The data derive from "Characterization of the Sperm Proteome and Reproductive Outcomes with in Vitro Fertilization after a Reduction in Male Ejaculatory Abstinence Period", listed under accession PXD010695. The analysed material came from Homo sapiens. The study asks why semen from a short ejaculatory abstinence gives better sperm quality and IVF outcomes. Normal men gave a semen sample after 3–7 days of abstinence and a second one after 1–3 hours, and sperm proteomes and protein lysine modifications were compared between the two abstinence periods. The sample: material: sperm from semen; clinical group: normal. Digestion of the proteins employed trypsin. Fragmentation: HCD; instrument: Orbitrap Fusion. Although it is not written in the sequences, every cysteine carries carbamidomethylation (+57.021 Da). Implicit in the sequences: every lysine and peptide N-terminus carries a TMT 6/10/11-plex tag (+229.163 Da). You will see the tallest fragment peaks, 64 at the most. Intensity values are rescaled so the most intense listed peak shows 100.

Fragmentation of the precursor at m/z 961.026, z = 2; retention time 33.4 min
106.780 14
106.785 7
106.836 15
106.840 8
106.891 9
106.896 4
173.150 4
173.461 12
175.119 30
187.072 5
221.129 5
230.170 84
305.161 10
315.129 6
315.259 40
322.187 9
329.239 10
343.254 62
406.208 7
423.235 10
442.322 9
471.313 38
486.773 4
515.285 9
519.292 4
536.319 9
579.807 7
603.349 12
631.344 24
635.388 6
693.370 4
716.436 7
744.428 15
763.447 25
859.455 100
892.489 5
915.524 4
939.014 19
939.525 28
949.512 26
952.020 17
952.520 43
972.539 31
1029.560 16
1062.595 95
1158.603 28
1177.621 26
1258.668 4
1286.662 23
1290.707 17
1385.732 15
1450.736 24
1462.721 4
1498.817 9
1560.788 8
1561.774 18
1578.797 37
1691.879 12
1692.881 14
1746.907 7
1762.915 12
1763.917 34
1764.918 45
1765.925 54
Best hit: IQCLDLGEQVLTFR
Certainty: 99%
Other contenders: n/a
Elemental formula: C82[13C]4H142N21[15N]O25S | Calculated mass: 1920.0342 Da | Explained intensity: 73% | Cleavages seen: 13 of 13 | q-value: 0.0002 | From protein: Nuclear pore membrane glycoprotein 210-like (NUP210L, Q5VU65) | Protein's organism: Homo sapiens | Precursor neutral mass: 1920.037 Da | Residues whose order the peaks leave open: none
Peaks accounted for: 175.12 [y_1], 187.07 [internal GE], 230.17 [cleaved tag], 305.16 [y_2-NH3], 315.13 [internal GEQ], 315.26 [a_1], 322.19 [y_2], 343.25 [b_1], 406.21 [y_3-NH3], 423.24 [y_3], 471.31 [b_2], 519.29 [y_4-NH3], 536.32 [y_4], 603.35 [a_3], 631.34 [b_3], 635.39 [y_5], 716.44 [a_4], 744.43 [b_4], 763.45 [y_6], 859.46 [b_5], 892.49 [y_7], 949.51 [y_8], 952.02 [prec-H2O 2+], 952.52 [prec-NH3 2+], 972.54 [b_6], 1029.56 [b_7], 1062.60 [y_9], 1158.60 [b_8], 1177.62 [y_10], 1258.67 [a_9], 1286.66 [b_9], 1290.71 [y_11], 1385.73 [b_10], 1450.74 [y_12], 1498.82 [b_11], 1560.79 [y_13-H2O], 1561.77 [y_13-NH3], 1578.80 [y_13]